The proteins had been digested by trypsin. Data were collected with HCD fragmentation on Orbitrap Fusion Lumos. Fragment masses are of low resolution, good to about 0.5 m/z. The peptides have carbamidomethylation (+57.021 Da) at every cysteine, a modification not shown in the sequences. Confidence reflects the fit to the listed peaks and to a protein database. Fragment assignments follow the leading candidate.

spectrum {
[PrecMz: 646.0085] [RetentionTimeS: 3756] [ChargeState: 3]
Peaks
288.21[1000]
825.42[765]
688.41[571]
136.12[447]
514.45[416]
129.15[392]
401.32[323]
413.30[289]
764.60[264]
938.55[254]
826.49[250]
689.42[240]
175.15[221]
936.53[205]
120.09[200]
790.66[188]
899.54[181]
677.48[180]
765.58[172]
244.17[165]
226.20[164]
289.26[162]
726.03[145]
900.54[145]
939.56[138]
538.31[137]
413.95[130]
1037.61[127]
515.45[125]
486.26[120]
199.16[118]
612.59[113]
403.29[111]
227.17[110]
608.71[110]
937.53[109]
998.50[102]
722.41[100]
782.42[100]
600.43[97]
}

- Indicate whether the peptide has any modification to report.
  Yes, this peptide has acetylation on the N-terminus.

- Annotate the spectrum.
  {"175.15": "y1", "288.21": "y2", "403.29": "y3", "688.41": "y6", "825.42": "y7", "413.30": "y7(2+)", "938.55": "y8", "1037.61": "y9", "612.59": "y11(2+)", "726.03": "y13(2+)", "790.66": "y14(2+)", "608.71": "y16(3+)", "486.26": "b4", "600.43": "b5", "899.54": "b8", "998.50": "b9", "782.42": "b7-H2O", "689.42": "y6 iso1", "826.49": "y7 iso1", "939.56": "y8 iso1"}

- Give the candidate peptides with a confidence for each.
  {"(+42.01)-ADKENLSVVLHGIDDLR": "almost certain"}

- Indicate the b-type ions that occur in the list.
  b4, b5, b8 and b9.

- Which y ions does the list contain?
  y1, y2, y3, y6, y7, y8, y9, y11, y13, y14 and y16.

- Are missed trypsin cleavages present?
  1 altogether: after K3.